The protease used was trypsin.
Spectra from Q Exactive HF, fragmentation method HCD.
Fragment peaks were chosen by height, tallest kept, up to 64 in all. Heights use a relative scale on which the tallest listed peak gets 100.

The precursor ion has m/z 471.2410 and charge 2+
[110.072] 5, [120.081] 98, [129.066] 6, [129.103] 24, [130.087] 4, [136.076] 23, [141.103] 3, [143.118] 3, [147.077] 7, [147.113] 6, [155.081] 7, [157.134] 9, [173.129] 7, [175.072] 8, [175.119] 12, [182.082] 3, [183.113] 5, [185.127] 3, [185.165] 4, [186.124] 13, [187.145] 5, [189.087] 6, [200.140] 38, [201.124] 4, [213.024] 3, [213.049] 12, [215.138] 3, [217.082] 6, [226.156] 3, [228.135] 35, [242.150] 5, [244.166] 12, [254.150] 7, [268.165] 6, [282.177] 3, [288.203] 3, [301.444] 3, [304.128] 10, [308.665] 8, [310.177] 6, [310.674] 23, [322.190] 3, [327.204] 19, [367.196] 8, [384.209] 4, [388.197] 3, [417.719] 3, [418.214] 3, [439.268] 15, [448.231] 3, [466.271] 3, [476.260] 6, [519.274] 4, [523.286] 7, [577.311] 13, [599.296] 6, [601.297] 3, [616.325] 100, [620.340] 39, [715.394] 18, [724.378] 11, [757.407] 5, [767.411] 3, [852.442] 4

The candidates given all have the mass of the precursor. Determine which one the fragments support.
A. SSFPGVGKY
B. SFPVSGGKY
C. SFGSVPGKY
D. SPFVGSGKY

Option: A; peptide: SSFPGVGKY. Match counts for b and y ions: 10 for A, 3 for B, 3 for C and 3 for D.

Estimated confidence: very high
Annotation:
imm. F	120.081
imm. Y	136.076
a2	147.077
b2	175.072
y1	182.082
PGV internal	254.150
b3-18	304.128
y2	310.177
y6^2	310.674
y3	367.196
y7^2	384.209
PGVGK internal	439.268
y4	466.271
y5	523.286
y6	620.340
y7	767.411